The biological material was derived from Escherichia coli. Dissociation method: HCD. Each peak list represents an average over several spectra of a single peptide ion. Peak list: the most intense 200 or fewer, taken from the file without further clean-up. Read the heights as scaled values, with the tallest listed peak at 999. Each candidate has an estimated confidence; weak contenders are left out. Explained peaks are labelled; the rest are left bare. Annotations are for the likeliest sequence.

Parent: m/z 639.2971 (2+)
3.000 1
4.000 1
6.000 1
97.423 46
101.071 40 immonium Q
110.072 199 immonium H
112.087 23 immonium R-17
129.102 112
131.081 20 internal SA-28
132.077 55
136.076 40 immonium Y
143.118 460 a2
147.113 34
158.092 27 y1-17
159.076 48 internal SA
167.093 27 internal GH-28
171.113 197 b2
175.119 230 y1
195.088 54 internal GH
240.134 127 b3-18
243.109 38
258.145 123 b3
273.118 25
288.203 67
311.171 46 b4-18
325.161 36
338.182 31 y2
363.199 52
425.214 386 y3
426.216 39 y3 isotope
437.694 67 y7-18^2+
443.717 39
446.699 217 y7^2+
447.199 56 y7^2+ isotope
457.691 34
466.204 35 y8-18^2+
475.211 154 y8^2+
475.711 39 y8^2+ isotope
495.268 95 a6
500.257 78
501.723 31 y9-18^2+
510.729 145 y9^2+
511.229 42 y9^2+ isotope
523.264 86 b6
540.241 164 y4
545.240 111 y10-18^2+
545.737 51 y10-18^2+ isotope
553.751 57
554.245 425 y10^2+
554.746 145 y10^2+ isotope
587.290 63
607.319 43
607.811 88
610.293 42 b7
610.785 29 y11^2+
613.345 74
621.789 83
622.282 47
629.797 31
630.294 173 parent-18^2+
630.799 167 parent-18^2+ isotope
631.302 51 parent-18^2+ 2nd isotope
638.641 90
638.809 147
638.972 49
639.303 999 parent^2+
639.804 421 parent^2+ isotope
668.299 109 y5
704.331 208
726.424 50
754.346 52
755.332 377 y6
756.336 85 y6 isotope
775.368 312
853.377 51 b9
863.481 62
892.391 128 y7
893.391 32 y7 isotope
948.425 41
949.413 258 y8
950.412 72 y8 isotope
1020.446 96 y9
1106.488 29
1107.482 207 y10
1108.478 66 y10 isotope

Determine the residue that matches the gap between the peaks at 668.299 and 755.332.
Observed difference: 87.033. Matching residue: serine (S). Residue mass: 87.032.

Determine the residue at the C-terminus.
R (arginine).

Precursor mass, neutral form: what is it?
Computed: 1276.580 Da. Method: (m/z − 1.00728) × 2.

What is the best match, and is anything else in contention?
GISAGHSQN[+0.9840]SYR (prob. 99%)

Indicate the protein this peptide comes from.
Iron-sulfur cluster assembly protein SufB (sufB, P77522), residues 376 to 387.

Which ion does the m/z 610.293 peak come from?
m/z 610.293 represents b7, namely the first 7 residues (GISAGHS), charge 1+.